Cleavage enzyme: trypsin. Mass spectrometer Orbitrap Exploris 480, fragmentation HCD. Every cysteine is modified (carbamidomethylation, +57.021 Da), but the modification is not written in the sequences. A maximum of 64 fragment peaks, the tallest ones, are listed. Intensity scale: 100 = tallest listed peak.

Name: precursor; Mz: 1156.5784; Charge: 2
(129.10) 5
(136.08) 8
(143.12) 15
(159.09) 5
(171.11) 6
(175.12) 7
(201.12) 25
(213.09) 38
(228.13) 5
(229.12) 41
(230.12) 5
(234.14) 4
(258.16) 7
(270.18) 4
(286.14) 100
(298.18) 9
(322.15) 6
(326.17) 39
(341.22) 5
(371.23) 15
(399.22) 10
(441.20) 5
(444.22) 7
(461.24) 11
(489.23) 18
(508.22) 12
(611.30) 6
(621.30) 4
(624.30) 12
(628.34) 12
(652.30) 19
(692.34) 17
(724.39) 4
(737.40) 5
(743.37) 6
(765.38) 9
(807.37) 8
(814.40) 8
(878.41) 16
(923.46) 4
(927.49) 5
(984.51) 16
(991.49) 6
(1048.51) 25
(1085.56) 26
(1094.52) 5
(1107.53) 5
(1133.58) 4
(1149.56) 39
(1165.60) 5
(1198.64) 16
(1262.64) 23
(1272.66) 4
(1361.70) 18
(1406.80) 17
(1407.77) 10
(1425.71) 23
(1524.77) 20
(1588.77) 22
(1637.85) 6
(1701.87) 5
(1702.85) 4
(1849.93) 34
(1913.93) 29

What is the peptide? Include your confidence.
DLGIPDIYYITGLADALGEM[Oxidation]R
How sure: firm
Also possible: -

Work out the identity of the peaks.
- Y immonium, 136.08
- internal LG-28, 143.12
- internal LG, 171.11
- y1, 175.12
- a2, 201.12
- internal PD, 213.09
- b2, 229.12
- b3, 286.14
- y2, 322.15
- internal IPD, 326.17
- a4, 371.23
- b4, 399.22
- y4-64, 444.22
- internal PDIY, 489.23
- y4, 508.22
- b6, 611.30
- y5, 621.30
- y6-64, 628.34
- internal PDIYY, 652.30
- y6, 692.34
- b7, 724.39
- y7-64, 743.37
- internal PDIYYI, 765.38
- y7, 807.37
- y8-64, 814.40
- y8, 878.41
- y9-64, 927.49
- y10-64, 984.51
- y9, 991.49
- y10, 1048.51
- y11-64, 1085.56
- y11, 1149.56
- y12-64, 1198.64
- y12, 1262.64
- y13-64, 1361.70
- y13, 1425.71
- y14-64, 1524.77
- y14, 1588.77
- y15-64, 1637.85
- y17-64, 1849.93
- y17, 1913.93

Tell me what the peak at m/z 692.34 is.
Ion y6 is the peak at m/z 692.34: the last 6 residues (ALGEMR), charge 1+.

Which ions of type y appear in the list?
y1, y2, y4, y5, y6, y7, y8, y9, y10, y11, y12, y13, y14 and y17.

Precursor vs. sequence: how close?
The mass error is +0.7 ppm, as the calculated m/z is 1156.5776.